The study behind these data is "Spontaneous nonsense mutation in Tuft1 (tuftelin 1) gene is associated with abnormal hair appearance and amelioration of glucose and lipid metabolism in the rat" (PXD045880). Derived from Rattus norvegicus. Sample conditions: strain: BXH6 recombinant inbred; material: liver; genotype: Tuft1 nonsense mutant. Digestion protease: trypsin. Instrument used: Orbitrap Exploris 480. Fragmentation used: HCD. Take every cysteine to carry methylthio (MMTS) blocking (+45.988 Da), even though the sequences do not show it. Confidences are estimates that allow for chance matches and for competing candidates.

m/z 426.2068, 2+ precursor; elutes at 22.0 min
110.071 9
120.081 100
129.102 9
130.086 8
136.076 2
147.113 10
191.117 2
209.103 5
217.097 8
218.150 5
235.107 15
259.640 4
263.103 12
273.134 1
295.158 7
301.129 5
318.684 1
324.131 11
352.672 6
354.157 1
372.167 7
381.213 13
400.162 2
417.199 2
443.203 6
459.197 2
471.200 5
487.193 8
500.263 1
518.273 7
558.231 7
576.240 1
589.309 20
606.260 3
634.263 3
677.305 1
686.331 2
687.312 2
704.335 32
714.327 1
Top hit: FDAHYAK [almost certain, 99%]
Molecular formula: C40H54N10O11 | Theoretical neutral mass: 850.3974 Da | Intensity explained: 91% | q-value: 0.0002 | Protein match: Sulfotransferase 1A1 (Sult1a1, P17988) | Position in protein: 272-278 | Organism: Rattus norvegicus | Order not fixed by the main ion series: none
Annotated peaks: 147.113 = y1, 218.150 = y2, 381.213 = y3, 518.273 = y4, 259.640 = y4²⁺, 589.309 = y5, 295.158 = y5²⁺, 704.335 = y6, 352.672 = y6²⁺, 263.103 = b2, 471.200 = b4, 634.263 = b5, 129.102 = y1-H2O, 130.086 = y1-NH3, 500.263 = y4-H2O, 686.331 = y6-H2O, 687.312 = y6-NH3, 235.107 = a2, 443.203 = a4, 417.199 = precursor-H2O²⁺, 209.103 = internal AH, 273.134 = internal HY-CO, 301.129 = internal HY, 324.131 = internal DAH, 372.167 = internal AHY, 487.193 = internal DAHY, 110.071 = Imm-H, 120.081 = Imm-F, 136.076 = Imm-Y